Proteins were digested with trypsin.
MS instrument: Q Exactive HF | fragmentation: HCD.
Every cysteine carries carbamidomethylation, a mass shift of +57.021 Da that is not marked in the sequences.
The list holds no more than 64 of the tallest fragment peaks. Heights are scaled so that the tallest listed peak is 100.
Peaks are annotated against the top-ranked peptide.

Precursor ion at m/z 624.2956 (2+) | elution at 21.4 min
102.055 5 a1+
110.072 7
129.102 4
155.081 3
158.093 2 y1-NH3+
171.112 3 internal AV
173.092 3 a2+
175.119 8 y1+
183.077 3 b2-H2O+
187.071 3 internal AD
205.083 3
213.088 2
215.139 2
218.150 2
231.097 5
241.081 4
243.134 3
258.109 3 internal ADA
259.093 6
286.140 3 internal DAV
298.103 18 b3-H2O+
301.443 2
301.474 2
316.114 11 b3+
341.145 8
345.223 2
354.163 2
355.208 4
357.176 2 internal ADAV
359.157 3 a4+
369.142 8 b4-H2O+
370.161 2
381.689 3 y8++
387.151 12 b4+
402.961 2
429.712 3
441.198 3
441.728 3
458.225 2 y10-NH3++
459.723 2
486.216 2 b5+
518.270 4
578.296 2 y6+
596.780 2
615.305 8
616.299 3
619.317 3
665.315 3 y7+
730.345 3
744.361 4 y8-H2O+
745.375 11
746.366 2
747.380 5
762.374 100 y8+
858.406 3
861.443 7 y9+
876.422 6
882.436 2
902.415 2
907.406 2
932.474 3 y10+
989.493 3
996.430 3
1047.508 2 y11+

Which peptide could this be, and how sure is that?
EADAVPSSGTSAR
Posterior probability: 0.99

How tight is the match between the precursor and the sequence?
A theoretical m/z of 624.2968 puts the error at -1.9 ppm.